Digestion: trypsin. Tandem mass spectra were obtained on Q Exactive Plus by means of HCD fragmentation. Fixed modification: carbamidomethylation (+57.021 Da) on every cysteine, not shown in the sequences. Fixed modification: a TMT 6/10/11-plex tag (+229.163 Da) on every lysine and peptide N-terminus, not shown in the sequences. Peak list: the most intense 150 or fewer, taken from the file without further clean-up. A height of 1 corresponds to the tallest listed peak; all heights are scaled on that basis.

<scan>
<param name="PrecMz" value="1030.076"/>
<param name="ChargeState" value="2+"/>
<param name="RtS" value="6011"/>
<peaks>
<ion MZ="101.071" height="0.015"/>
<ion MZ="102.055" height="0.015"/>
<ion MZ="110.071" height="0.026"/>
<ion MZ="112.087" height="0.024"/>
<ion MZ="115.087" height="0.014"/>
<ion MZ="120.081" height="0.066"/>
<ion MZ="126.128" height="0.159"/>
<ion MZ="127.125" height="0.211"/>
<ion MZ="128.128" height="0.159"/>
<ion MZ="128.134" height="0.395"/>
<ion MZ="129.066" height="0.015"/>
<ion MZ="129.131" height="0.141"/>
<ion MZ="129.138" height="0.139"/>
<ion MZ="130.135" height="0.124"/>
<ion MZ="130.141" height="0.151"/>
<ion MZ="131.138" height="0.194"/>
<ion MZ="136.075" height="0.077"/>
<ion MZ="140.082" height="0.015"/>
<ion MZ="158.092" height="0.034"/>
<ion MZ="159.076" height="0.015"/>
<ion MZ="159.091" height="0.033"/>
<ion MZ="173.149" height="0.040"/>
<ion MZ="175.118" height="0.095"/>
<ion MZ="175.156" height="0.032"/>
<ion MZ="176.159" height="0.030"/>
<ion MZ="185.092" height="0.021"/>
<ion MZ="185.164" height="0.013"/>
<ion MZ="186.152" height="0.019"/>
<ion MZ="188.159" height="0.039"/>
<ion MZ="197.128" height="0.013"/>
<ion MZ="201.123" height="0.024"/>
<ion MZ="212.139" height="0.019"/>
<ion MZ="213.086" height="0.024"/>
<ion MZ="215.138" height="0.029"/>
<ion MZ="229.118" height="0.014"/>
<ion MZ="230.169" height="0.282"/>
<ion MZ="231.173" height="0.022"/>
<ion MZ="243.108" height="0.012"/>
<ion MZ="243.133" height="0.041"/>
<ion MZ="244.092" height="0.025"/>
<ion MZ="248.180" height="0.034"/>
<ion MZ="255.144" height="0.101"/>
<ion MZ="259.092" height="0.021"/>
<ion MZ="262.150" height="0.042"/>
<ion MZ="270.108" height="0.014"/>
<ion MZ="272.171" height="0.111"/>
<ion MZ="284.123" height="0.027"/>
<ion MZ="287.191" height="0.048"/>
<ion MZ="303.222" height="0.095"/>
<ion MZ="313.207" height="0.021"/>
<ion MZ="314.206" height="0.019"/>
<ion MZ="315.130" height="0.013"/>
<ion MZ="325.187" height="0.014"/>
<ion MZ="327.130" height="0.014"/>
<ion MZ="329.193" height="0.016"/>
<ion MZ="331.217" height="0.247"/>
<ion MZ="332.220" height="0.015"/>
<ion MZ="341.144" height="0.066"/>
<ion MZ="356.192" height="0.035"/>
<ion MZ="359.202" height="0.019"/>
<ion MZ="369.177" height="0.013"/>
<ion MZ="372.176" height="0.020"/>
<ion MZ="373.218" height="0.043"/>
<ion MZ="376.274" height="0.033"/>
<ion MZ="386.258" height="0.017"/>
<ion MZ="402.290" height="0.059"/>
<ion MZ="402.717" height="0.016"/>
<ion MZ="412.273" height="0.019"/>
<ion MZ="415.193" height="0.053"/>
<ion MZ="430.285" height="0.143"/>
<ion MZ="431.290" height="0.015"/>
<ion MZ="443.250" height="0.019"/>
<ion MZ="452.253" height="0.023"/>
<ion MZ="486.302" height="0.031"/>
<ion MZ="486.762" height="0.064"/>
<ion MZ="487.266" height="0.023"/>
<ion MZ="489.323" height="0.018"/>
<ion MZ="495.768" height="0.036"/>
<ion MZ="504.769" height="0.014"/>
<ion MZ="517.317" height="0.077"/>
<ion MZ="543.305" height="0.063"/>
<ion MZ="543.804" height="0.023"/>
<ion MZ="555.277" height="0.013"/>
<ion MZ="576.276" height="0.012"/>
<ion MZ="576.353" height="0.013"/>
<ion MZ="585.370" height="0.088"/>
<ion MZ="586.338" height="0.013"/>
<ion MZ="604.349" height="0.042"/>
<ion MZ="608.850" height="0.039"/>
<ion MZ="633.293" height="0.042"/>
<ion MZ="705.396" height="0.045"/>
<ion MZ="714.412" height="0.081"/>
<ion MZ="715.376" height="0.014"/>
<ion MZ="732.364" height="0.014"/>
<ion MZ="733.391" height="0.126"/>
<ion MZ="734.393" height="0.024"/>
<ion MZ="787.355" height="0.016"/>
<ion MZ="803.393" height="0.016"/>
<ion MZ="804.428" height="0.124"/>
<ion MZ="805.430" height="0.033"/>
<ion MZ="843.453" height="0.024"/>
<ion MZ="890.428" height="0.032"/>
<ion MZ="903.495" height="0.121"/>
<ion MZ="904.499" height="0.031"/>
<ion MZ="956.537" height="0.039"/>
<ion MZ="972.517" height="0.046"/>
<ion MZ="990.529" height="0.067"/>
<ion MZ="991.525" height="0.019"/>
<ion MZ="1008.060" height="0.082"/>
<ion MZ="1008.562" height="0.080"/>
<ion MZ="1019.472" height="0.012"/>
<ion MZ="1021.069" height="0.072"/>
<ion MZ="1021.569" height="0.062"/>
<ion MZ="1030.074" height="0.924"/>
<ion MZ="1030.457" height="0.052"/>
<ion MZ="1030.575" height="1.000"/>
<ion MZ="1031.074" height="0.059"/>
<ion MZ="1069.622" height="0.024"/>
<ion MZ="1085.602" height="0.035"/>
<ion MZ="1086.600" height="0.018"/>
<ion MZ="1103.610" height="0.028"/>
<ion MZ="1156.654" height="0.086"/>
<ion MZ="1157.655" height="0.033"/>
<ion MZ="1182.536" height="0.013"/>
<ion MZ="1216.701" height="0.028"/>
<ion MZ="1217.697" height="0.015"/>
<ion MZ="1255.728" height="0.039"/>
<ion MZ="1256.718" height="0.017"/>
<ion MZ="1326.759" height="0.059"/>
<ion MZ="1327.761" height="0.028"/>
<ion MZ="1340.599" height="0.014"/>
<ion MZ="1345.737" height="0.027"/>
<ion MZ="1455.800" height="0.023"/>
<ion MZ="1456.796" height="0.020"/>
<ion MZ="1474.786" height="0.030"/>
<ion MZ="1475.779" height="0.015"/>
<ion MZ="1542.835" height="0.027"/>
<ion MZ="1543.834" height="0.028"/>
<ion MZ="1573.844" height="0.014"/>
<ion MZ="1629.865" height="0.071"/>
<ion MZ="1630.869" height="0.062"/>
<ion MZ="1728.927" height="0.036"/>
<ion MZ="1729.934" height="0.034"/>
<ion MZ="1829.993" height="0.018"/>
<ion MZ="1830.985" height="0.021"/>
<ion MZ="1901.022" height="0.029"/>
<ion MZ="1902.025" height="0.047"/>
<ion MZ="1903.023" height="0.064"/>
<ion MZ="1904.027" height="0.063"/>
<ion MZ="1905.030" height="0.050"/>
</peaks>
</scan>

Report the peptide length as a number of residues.
Its length is 17 residues.

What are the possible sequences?
TVSSEAVSLLEEVITPR
How sure: firm

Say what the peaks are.
102.055 -> imm(E) | 112.087 -> imm(R-NH3) | 126.128 -> tag reporter | 127.125 -> tag reporter | 128.128 -> tag reporter | 128.134 -> tag reporter | 129.131 -> tag reporter | 129.138 -> tag reporter | 130.135 -> tag reporter | 130.141 -> tag reporter | 131.138 -> tag reporter | 158.092 -> y1-NH3 | 175.118 -> y1 | 197.128 -> internal IT-H2O | 201.123 -> internal SL | 215.138 -> internal IT | 229.118 -> internal EV | 230.169 -> tag ion | 231.173 -> tag ion isotope | 243.133 -> internal LE | 255.144 -> y2-NH3 | 259.092 -> internal EE | 272.171 -> y2 | 303.222 -> a1 | 314.206 -> internal SLL | 331.217 -> b1 | 332.220 -> b1 isotope | 356.192 -> y3-NH3 | 372.176 -> internal LEE | 373.218 -> y3 | 402.290 -> a2 | 412.273 -> b2-H2O | 430.285 -> b2 | 431.290 -> b2 isotope | 443.250 -> internal SLLE | 486.302 -> y4 | 489.323 -> a3 | 517.317 -> b3 | 576.353 -> a4 | 585.370 -> y5 | 586.338 -> b4-H2O | 604.349 -> b4 | 705.396 -> a5 | 714.412 -> y6 | 715.376 -> b5-H2O | 733.391 -> b5 | 734.393 -> b5 isotope | 804.428 -> b6 | 805.430 -> b6 isotope | 843.453 -> y7 | 903.495 -> b7 | 904.499 -> b7 isotope | 956.537 -> y8 | 972.517 -> b8-H2O | 990.529 -> b8 | 991.525 -> b8 isotope | 1021.069 -> prec-H2O 2+ | 1021.569 -> prec-H2O 2+ isotope | 1030.074 -> prec 2+ | 1030.575 -> prec 2+ isotope | 1031.074 -> prec 2+ 2nd isotope | 1069.622 -> y9 | 1085.602 -> b9-H2O | 1086.600 -> b9-H2O isotope | 1103.610 -> b9 | 1156.654 -> y10 | 1157.655 -> y10 isotope | 1216.701 -> b10 | 1217.697 -> b10 isotope | 1255.728 -> y11 | 1326.759 -> y12 | 1327.761 -> y12 isotope | 1345.737 -> b11 | 1455.800 -> y13 | 1456.796 -> y13 isotope | 1474.786 -> b12 | 1475.779 -> b12 isotope | 1542.835 -> y14 | 1543.834 -> y14 isotope | 1573.844 -> b13 | 1629.865 -> y15 | 1630.869 -> y15 isotope | 1728.927 -> y16 | 1729.934 -> y16 isotope

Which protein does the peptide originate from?
RNA cytidine acetyltransferase (Nat10, Q8K224), residues 672 to 688.